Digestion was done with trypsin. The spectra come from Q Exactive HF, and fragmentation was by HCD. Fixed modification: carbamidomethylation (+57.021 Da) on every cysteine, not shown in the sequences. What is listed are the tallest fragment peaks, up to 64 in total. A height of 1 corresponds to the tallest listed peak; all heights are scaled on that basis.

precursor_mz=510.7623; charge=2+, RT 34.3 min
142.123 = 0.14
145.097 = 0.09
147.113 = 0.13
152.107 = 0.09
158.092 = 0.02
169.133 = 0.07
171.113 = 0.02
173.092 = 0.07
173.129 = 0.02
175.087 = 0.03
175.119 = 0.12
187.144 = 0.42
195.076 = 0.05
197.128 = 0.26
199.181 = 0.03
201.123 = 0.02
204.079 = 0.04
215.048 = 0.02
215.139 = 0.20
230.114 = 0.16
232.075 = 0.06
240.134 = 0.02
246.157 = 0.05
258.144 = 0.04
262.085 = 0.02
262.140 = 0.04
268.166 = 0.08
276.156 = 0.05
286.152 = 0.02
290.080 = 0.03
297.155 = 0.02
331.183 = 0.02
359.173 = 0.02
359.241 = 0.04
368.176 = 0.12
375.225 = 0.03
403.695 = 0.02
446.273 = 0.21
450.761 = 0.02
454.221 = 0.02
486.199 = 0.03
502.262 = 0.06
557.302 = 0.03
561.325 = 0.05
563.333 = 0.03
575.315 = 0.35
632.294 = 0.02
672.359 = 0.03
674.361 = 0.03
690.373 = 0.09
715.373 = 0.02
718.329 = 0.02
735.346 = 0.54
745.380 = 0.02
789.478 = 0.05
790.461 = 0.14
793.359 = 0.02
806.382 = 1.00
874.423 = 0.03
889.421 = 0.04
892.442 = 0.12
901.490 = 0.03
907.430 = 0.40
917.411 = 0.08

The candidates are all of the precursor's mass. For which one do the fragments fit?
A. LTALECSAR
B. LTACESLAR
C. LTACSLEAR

Candidate B. The b and y ion matches total 9 for A, 12 for B and 10 for C.

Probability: 99%
Fragment ions:
| m/z | ion |
|---|---|
| 145.097 | int(TA-28) |
| 158.092 | y1-17 |
| 173.092 | int(TA) |
| 173.129 | int(SL-28) |
| 175.119 | y1 |
| 187.144 | a2 |
| 197.128 | b2-18 |
| 201.123 | int(SL) |
| 204.079 | int(AC-28) |
| 215.139 | b2 |
| 232.075 | int(AC) |
| 246.157 | y2 |
| 262.085 | int(CE-28) |
| 268.166 | b3-18 |
| 290.080 | int(CE) |
| 359.173 | y6-18^2+ |
| 359.241 | y3 |
| 368.176 | y6^2+ |
| 403.695 | y7^2+ |
| 446.273 | y4 |
| 454.221 | y8^2+ |
| 557.302 | y5-18 |
| 575.315 | y5 |
| 735.346 | y6 |
| 806.382 | y7 |
| 889.421 | y8-18 |
| 907.430 | y8 |